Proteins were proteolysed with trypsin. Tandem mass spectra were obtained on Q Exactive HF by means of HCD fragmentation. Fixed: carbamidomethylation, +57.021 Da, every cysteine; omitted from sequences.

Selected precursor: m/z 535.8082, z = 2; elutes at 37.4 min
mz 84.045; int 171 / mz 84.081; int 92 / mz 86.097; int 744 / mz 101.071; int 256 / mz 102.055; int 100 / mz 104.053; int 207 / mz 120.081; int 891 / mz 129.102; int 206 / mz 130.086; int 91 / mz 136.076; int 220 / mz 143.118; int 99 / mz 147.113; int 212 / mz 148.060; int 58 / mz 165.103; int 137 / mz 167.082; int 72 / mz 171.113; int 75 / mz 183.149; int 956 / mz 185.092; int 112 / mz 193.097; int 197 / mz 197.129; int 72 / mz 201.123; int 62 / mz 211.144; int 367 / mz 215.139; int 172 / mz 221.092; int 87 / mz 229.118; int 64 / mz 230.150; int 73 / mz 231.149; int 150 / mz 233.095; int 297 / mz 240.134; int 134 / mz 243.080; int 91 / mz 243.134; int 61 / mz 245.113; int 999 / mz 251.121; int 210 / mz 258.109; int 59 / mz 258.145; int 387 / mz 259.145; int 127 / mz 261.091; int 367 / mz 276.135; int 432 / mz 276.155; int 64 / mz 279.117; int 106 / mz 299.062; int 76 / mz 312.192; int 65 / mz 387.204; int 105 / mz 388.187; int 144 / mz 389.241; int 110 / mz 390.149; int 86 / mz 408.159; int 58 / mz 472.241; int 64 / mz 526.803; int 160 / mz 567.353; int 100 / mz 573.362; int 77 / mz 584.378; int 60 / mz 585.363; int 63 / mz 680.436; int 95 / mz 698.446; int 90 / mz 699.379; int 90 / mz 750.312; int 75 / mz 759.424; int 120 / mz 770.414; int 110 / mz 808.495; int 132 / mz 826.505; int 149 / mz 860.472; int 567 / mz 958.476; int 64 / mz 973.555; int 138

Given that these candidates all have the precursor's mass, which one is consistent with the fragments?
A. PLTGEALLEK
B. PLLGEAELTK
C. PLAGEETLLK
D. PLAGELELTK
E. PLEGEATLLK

A, i.e. PLTGEALLEK. Per candidate, the matched b and y ions number 9 for A, 4 for B, 4 for C, 4 for D and 4 for E.

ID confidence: 99%
Assignments: y1 +K at 147.113 | y2 +E at 276.155 | y3 +L at 389.241 | y5 +AL at 573.362 | y7 +GE at 759.424 | y8 +T at 860.472 | y9 +L at 973.555 | b2 +PL at 211.144 | b3 +T at 312.192 | y1-H2O at 129.102 | y1-NH3 at 130.086 | y2-H2O at 258.145 | a2 at 183.149 | precursor-H2O 2+ at 526.803 | int. GEA at 258.109 | imm(E-H2O) at 84.045 | imm(K-NH3) at 84.081 | imm(L/I) at 86.097 | imm(E) at 102.055